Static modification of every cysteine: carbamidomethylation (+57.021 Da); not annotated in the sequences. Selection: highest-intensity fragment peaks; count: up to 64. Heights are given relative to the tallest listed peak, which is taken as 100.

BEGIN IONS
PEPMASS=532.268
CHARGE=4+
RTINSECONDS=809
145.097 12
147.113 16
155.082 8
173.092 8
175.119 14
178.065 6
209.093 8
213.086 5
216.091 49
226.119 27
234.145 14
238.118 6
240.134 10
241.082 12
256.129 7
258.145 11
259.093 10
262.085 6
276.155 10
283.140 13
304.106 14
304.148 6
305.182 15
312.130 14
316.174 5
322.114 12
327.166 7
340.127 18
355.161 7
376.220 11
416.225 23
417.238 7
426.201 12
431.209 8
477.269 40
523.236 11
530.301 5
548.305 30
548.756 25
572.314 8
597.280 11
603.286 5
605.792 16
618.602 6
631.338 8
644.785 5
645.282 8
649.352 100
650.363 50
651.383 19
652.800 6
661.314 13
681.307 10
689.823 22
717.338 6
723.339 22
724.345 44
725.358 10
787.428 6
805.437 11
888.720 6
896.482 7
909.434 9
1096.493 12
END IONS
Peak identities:
y1 147.113
y2 234.145
y3 305.182
y4 376.220
y5 477.269
y6 548.305
y7 649.352
y9 805.437
b3 312.130
b11 1096.493
b11++ 548.756
b12++ 597.280
b13++ 661.314
b14++ 689.823
y6-H2O 530.301
y7-H2O 631.338
y7-H2O++ 316.174
y9-H2O 787.428
b13-NH3++ 652.800
b14-NH3++ 681.307
internal GVT-H2O 240.134
internal GVT 258.145
internal PQG 283.140
internal PQE 355.161
internal PQEA 426.201
Shortlist:
1. SSHGSSKPQEAPQGVTATAASK - 0.99
Elemental formula: C87H144N28O34 | Theoretical neutral mass: 2125.0400 Da | Share of listed intensity explained: 45% | Residues the ladder does not order: S1-H3, G4-A11

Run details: This sample is of Bos taurus origin. Experimental condition: material: anterior pituitary; treatment: high plane of nutrition; time: 21 weeks of age. Proteolysis: trypsin. Fragment spectra were generated by HCD and measured on Q Exactive HF.